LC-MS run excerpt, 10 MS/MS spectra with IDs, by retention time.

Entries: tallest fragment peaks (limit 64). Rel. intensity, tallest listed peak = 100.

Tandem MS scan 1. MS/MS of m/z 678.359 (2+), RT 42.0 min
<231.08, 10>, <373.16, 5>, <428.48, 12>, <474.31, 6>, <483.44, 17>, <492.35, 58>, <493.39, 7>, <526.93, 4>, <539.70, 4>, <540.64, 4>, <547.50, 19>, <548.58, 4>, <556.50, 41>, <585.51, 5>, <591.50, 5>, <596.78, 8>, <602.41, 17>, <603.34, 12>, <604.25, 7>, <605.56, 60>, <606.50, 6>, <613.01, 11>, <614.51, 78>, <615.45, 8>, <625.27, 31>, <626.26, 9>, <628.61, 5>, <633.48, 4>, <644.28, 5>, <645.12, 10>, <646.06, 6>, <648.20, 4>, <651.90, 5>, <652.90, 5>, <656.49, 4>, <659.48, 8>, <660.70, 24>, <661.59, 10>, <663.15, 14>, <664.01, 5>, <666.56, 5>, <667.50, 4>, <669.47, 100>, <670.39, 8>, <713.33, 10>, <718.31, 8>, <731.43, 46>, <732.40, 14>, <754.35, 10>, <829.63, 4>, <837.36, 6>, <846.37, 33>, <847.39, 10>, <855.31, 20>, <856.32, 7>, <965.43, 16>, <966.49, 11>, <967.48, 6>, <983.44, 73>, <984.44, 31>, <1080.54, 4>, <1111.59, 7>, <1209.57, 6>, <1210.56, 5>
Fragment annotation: y5 = 602.41, y6 +E = 731.43, y7 +D = 846.37, y8 +H = 983.44, y8^2+ = 492.35, y9 +K = 1111.59, y9^2+ = 556.50, y10^2+ +I = 613.01, b3 +MIK = 373.16, b5 +HD = 625.27, b6 +E = 754.35, b8 +GR = 967.48, b9 +I = 1080.54, b10 +E = 1209.57, b10^2+ = 605.56, y6-H2O = 713.33, y8-H2O = 965.43, y8-H2O^2+ = 483.44, y9-H2O^2+ = 547.50, prec-H2O^2+ = 669.47, b5 13C = 626.26, y6 13C = 732.40, y7 13C = 847.39, y8 13C = 984.44, b10 13C = 1210.56
ID: MIKHDEGRIEK, probability 99%

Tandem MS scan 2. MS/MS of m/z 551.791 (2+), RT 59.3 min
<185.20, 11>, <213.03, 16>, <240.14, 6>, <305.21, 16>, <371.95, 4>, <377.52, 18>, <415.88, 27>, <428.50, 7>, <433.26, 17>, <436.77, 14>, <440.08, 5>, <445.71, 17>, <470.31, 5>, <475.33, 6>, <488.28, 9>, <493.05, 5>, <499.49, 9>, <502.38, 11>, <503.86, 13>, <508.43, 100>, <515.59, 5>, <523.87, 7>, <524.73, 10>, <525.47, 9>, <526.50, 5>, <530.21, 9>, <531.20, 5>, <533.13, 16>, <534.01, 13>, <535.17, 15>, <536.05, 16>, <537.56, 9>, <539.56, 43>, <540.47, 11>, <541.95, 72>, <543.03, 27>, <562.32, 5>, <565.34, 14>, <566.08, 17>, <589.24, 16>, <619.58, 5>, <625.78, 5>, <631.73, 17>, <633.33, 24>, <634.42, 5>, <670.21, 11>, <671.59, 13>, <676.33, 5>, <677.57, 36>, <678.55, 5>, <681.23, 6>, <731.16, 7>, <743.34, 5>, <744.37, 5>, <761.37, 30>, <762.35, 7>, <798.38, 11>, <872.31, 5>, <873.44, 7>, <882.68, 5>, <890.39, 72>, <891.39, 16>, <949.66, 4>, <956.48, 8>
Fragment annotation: y3 +SAK = 305.21, y4 +Q = 433.26, y5 +E = 562.32, y6 +A = 633.33, y7 +Q = 761.37, y8 +E = 890.39, y8^2+ = 445.71, y9^2+ +L = 502.38, b2 +VL = 213.03, b4 +EQ = 470.31, b6 +AE = 670.21, b7 +Q = 798.38, b9 +SA = 956.48, y7-H2O = 743.34, y7-NH3 = 744.37, y8-H2O = 872.31, y8-NH3 = 873.44, a2 = 185.20, y6 13C = 634.42, y7 13C = 762.35, y8 13C = 891.39
ID: VLEQAEQSAK, probability 99%

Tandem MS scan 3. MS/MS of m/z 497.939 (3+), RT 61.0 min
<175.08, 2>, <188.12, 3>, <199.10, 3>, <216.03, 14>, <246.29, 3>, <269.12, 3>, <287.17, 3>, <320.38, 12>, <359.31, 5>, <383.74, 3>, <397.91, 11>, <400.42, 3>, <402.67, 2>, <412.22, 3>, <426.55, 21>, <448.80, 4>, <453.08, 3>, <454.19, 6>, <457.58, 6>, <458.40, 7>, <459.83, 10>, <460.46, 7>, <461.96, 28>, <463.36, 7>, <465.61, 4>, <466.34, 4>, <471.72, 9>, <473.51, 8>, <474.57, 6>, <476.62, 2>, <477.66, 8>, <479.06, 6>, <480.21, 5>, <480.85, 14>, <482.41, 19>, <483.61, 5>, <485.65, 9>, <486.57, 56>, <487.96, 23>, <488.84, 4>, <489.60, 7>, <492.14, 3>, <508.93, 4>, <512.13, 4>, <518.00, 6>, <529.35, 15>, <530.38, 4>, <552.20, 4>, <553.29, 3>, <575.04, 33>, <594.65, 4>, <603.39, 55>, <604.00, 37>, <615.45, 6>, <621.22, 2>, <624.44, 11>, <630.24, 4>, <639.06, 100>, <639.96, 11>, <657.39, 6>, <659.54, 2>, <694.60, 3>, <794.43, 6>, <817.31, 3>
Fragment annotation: y1 +R = 175.08, y3 +AL = 359.31, y4 +V = 458.40, y5 +A = 529.35, y6 +Q = 657.39, y7 +H = 794.43, y7^2+ = 397.91, y8^2+ +K = 461.96, y10^2+ +PE = 575.04, y11^2+ +G = 603.39, y12^2+ +A = 639.06, y12^3+ = 426.55, b2 +NT = 216.03, b3 +A = 287.17, b9^2+ = 482.41, b9-H2O^2+ = 473.51, a2 = 188.12, y5 13C = 530.38
ID: NTAGPEKHQAVALR, probability 99%

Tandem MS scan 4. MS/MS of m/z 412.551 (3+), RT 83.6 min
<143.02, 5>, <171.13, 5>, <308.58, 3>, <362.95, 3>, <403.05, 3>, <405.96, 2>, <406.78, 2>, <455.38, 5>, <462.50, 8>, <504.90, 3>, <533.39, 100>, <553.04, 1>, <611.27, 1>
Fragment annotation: y8^2+ = 455.38, y9^2+ +V = 504.90, y10^2+ +G = 533.39, b2 +GL = 171.13, a2 = 143.02, prec-H2O^3+ = 406.78
ID: GLGVEAYGADRK, probability 90%

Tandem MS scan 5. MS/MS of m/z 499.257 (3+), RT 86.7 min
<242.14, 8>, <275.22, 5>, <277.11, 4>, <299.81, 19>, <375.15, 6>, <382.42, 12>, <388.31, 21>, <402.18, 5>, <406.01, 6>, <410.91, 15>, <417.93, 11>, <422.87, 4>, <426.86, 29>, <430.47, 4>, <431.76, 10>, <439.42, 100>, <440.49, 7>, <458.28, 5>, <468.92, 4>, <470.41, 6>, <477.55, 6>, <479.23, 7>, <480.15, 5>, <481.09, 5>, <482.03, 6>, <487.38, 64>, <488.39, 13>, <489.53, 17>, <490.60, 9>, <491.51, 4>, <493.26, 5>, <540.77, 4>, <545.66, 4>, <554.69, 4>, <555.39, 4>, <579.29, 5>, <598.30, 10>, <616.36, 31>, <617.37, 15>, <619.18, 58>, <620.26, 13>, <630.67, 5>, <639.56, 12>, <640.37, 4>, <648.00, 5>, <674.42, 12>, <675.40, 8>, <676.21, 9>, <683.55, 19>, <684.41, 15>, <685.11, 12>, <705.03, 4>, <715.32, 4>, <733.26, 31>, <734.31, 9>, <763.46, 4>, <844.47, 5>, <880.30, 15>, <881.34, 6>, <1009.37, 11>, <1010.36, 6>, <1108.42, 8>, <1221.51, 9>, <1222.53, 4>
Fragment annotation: y2 +KK = 275.22, y3 +I = 388.31, y4 +V = 487.38, y5 +E = 616.36, y6 +F = 763.46, y6^2+ = 382.42, y7^2+ +G = 410.91, y8^2+ +G = 439.42, y11^2+ +RED = 639.56, y11^3+ = 426.86, y12^2+ +M = 705.03, b3 +SMR = 375.15, b5 +ED = 619.18, b6 +G = 676.21, b7 +G = 733.26, b8 +F = 880.30, b9 +E = 1009.37, b10 +V = 1108.42, b10^2+ = 554.69, b11 +I = 1221.51, y5-H2O = 598.30, b7-H2O = 715.32, b8-H2O^2+ = 431.76, b10-H2O^2+ = 545.66, y4 13C = 488.39, y5 13C = 617.37, b5 13C = 620.26, b7 13C = 734.31, b8 13C = 881.34, b9 13C = 1010.36, b11 13C = 1222.53
ID: SMREDGGFEVIKK, probability 99%

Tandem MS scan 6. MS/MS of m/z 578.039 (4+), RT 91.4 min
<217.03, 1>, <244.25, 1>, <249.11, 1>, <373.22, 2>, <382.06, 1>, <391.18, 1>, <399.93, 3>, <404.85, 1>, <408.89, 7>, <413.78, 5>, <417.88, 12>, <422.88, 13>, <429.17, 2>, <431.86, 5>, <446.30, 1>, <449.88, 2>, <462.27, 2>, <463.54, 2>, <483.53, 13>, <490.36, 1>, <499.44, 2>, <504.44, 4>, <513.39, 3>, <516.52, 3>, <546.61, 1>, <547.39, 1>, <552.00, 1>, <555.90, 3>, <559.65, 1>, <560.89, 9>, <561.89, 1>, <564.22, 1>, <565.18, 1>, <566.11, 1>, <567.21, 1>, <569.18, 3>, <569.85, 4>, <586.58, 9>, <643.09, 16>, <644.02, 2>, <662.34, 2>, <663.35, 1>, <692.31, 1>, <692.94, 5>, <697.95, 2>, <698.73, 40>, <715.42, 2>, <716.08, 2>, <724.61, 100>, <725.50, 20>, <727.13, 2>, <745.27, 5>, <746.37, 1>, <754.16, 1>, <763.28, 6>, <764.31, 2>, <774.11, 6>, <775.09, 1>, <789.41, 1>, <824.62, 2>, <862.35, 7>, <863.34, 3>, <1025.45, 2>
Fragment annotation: y10^2+ = 586.58, y11^2+ +L = 643.09, y12^2+ +Y = 724.61, y12^3+ = 483.53, y13^2+ +V = 774.11, y13^3+ = 516.52, y18^3+ = 698.73, b6 = 662.34, b7 +T = 763.28, b8 +V = 862.35, b8^2+ = 431.86, b9^2+ +Y = 513.39, b10^2+ +L = 569.85, b10-H2O^2+ = 560.89, b8-H2O^2+ or y11-H2O^3+ = 422.88, b6 13C = 663.35, b7 13C = 764.31, b8 13C = 863.34
ID: SESRSDTVYLPRDESFGHVK, probability 90%

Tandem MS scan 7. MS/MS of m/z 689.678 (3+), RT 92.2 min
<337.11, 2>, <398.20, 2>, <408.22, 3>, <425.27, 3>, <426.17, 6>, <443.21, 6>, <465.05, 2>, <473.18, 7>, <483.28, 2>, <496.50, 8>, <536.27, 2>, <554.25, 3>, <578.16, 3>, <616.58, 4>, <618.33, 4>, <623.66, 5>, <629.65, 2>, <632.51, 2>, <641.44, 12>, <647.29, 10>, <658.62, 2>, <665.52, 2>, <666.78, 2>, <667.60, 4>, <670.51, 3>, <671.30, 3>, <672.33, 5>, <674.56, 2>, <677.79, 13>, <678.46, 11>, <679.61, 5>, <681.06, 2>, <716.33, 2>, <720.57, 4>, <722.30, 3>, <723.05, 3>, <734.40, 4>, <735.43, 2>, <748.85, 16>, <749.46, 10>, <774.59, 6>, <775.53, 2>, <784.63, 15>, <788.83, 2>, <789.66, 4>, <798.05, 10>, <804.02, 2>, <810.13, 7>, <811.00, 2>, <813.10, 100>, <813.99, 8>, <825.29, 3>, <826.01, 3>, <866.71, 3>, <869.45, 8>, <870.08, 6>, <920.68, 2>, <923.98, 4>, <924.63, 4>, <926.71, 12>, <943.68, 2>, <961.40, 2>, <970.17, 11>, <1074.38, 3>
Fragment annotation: y3 +YKY = 473.18, y10^2+ = 641.44, y12^2+ +AS = 720.57, y13^2+ +G = 748.85, y14^2+ +A = 784.63, y15^2+ +G = 813.10, y16^2+ +L = 869.45, y17^2+ +N = 926.71, y18^2+ +S = 970.17, y18^3+ = 647.29, b5 = 443.21, b17^2+ = 798.05, b19^2+ +YK = 943.68, b5-H2O = 425.27, b5-NH3 = 426.17, b7-NH3 = 554.25
ID: GASNLGAGASESLHVKDYKY, probability 99%

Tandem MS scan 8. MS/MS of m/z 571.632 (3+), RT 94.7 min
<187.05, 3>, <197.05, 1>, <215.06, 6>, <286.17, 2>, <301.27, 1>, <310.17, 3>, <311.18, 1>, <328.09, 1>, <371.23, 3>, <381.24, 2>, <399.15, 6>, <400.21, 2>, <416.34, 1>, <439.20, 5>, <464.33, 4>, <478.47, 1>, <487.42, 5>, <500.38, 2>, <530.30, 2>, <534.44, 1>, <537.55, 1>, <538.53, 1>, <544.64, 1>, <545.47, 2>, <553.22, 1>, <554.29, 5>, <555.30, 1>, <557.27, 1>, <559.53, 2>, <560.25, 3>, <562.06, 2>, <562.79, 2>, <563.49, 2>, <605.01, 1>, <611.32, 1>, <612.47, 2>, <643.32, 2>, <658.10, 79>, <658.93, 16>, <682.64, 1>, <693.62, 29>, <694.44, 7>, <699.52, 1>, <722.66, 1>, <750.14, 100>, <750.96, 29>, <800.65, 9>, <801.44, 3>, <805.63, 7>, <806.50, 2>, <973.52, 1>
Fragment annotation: y9^2+ = 487.42, y12^2+ +PED = 658.10, y13^2+ +A = 693.62, y14^2+ +L = 750.14, y15^2+ +T = 800.65, b2 +IT = 215.06, b4 +LA = 399.15, b3-H2O = 310.17, a2 = 187.05, b4 13C = 400.21
ID: ITLAPEDPTAVSHYAK, probability 99%

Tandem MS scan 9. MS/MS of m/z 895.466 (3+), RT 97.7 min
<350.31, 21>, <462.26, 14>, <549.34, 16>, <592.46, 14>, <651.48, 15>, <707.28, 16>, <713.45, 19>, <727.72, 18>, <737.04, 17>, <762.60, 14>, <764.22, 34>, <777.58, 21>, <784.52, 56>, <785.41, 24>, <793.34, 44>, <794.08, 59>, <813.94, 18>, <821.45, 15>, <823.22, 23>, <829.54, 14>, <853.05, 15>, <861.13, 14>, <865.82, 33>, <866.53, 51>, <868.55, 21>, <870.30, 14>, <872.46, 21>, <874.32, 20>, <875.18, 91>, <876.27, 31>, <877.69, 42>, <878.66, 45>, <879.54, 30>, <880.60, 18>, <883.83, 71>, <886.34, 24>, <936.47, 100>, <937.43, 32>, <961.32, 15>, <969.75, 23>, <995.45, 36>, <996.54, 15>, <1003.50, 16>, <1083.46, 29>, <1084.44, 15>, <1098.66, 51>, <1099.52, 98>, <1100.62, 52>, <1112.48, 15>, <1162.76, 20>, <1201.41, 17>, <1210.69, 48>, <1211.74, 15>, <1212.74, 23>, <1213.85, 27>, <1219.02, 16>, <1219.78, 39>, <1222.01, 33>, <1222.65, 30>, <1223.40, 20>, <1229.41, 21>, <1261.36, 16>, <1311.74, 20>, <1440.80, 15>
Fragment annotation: y4 = 462.26, y5 +S = 549.34, y7 +NT = 764.22, y9 +GD = 936.47, y10 +Y = 1099.52, y11 +L = 1212.74, y22^2+ = 1222.01, b13^2+ = 737.04, b14^2+ +L = 793.34, b15^2+ +Y = 875.18, b17^2+ +GD = 961.32, b20^2+ +NTS = 1112.48, b22^2+ +TI = 1219.02, b14-H2O^2+ = 784.52, b21^2+ or y21-H2O^2+ = 1162.76, y9 13C = 937.43, y10 13C = 1100.62
ID: IQTFPIKSNLDSQLYGDNTSTITK, probability 90%

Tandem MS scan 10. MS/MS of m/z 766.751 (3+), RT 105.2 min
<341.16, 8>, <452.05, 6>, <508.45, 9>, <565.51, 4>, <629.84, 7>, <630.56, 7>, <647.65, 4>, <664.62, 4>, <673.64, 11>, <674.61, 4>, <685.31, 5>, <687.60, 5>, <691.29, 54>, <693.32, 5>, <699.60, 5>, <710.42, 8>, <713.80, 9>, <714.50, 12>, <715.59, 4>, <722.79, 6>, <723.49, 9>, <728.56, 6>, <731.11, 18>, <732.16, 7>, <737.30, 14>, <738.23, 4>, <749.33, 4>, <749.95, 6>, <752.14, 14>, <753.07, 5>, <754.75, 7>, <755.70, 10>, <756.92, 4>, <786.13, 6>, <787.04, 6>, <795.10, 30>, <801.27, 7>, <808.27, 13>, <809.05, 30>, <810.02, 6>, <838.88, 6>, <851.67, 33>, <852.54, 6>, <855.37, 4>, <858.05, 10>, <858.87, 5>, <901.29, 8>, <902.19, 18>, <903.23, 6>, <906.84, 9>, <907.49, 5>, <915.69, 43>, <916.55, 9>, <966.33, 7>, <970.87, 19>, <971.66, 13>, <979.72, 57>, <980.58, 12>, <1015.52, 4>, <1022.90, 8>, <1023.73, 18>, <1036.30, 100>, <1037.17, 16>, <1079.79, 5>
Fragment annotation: y13^2+ = 731.11, y14^2+ +Q = 795.10, y15^2+ +L = 851.67, y16^2+ +Q = 915.69, y17^2+ +Q = 979.72, y18^2+ +L = 1036.30, y18^3+ = 691.29, b3 +NIL = 341.16, b6 +QQL = 710.42
ID: NILQQLQNMNLIELDTKGGR, probability 90%

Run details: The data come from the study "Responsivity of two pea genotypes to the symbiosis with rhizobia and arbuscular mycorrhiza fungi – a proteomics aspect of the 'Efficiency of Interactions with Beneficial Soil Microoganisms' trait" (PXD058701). Source species: Lathyrus oleraceus. The study compares root proteome responses of a highly symbiotically responsive pea genotype (k-8274) and a low-responsive genotype (k-3358) grown in non-sterile soil. Plants were left uninoculated, given mineral nitrogen, inoculated with rhizobia, or co-inoculated with rhizobia and arbuscular mycorrhizal fungi, and roots were harvested after four weeks. This deposit holds only a subset of runs (control and rhizobia plus AMF). Roots ground frozen, phenol extraction with methanol/ammonium acetate precipitation, TCEP/iodoacetamide, trypsin digestion, C18 stage-tip cleanup; label-free nanoLC (PepMap C18) DDA on LTQ-Orbitrap XL. The sample: strain: k-8274 (cv. Vendevil, highly responsive); material: root; treatment: Rhizobium leguminosarum bv. viciae RCAM 1026 + arbuscular mycorrhizal fungi; time: 4 weeks growth; medium: non-sterile soil. Proteolytic enzyme: trypsin. Precursors were fragmented using CID. Low-resolution MS/MS; allow 0.5 m/z on fragment masses.